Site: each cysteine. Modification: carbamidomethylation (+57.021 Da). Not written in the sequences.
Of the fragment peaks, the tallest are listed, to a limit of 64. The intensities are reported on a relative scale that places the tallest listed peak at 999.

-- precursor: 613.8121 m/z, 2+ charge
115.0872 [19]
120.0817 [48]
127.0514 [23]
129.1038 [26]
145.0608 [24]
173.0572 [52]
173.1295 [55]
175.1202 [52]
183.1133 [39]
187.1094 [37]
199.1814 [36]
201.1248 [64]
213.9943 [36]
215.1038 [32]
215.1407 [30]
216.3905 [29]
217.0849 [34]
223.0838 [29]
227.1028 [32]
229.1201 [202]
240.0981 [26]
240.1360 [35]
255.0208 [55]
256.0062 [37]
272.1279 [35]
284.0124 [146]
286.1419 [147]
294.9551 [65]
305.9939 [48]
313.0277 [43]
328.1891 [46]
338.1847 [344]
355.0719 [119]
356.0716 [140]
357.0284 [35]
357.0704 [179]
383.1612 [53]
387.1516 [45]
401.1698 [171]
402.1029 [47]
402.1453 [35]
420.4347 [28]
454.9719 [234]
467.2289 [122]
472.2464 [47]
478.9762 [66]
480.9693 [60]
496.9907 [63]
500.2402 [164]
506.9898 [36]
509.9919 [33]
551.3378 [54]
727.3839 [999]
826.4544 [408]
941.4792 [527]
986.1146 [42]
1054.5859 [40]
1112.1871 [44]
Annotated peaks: 727.3839 is y5 | 941.4792 is y7 | 826.4544 is y6 | 338.1847 is y2 | 229.1201 is int DL | 401.1698 is b4 | 500.2402 is b5 | 286.1419 is b3 | 467.2289 is y3 | 201.1248 is int DL-28 | 383.1612 is b4-18 | 173.0572 is b2 | 175.1202 is y1 | 120.0817 is immonium F | 472.2464 is a5 | 328.1891 is int LDV | 187.1094 is int DV-28 | 215.1038 is int DV | 145.0608 is a2
Putative IDs:
  GDLDVIFEYR - 99%
Elemental formula: C56H83N13O18
Calculated mass: 1225.5979 Da
Error: +9.6 ppm
Stretches of unproven order: G1-D2, I6-F7

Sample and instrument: The sample was taken from Homo sapiens. The experiment used HCD for fragmentation.